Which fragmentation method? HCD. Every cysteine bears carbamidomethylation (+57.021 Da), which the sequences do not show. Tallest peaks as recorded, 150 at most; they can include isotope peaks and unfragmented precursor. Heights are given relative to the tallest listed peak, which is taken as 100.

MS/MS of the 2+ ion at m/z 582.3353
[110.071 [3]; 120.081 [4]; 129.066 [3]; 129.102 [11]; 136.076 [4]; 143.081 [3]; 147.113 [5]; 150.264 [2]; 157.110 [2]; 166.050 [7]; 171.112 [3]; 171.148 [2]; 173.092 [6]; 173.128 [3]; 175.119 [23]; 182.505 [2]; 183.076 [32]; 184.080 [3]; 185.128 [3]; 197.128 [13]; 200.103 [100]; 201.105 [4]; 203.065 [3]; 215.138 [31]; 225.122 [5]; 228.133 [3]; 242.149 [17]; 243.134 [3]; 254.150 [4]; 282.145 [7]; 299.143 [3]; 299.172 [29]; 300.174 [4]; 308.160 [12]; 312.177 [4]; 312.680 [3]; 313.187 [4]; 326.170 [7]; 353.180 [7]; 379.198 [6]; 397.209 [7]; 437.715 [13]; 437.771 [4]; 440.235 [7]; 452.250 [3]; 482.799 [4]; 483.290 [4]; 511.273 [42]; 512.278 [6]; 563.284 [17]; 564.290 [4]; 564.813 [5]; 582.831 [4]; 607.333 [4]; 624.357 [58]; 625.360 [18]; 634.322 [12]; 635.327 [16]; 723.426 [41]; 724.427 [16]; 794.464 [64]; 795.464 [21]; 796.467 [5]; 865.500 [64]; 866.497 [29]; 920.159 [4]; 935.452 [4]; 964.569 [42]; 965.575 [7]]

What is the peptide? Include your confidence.
AQVAAVLAQHR
Probability: 99%

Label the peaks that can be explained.
110.071 -> imm(H) | 143.081 -> int. AA | 157.110 -> y1-H2O | 171.112 -> int. VA | 175.119 -> y1 | 183.076 -> b2-NH3 | 184.080 -> b2-NH3 isotope | 185.128 -> int. LA | 200.103 -> b2 | 201.105 -> b2 isotope | 228.133 -> int. QV | 242.149 -> int. VAA | 282.145 -> b3-NH3 | 299.172 -> b3 | 300.174 -> b3 isotope | 312.177 -> y2 | 313.187 -> int. LAQ | 353.180 -> b4-NH3 | 440.235 -> y3 | 511.273 -> y4 | 512.278 -> y4 isotope | 607.333 -> y5-NH3 | 624.357 -> y5 | 625.360 -> y5 isotope | 723.426 -> y6 | 724.427 -> y6 isotope | 794.464 -> y7 | 795.464 -> y7 isotope | 796.467 -> y7 2nd isotope | 865.500 -> y8 | 866.497 -> y8 isotope | 964.569 -> y9 | 965.575 -> y9 isotope